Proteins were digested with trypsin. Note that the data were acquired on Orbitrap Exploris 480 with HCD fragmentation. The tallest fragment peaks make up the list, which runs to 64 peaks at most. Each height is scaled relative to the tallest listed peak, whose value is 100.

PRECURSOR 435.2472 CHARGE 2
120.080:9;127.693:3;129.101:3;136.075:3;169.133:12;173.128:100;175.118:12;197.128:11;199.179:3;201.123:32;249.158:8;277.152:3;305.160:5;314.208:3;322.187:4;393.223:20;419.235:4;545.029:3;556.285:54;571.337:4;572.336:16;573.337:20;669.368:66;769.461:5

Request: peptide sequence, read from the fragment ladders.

Precursor: m/z 435.2472; charge: 2+; neutral mass: 868.480 Da.

With water plus a proton (19.018) as the starting point, the y ladder from the C-terminus reads:
y1 175.118: +156.100 = R
y2 322.187: +147.069 = F
y3 393.223: +71.036 = A
y4 556.285: +163.062 = Y
y5 669.368: +113.083 = L/I
Between the last y ion and the whole peptide (MH+): 200.12 = a gap consistent with L/I + S, or T + V

Series: b; read from: N-terminus; start: a proton (1.007):
b2 201.123: +200.116 = a gap consistent with L/I + S, or T + V
b3 314.208: +113.085 = L/I

The steps fix [gap 200.116]LYAFR, where a mass stands for residues that they leave open. L stands for leucine or isoleucine, which have the same mass.

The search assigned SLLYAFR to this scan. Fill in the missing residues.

The gap of 200.116 is SL, calculated 200.116.
The whole peptide comes to 868.481 Da, against 868.480 measured.

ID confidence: 99%
Peak assignments: 120.080 (imm F); 136.075 (imm Y); 173.128 (a2); 175.118 (y1); 201.123 (b2); 249.158 (int. LY-CO); 277.152 (int. LY); 305.160 (y2-NH3); 314.208 (b3); 322.187 (y2); 393.223 (y3); 556.285 (y4); 669.368 (y5)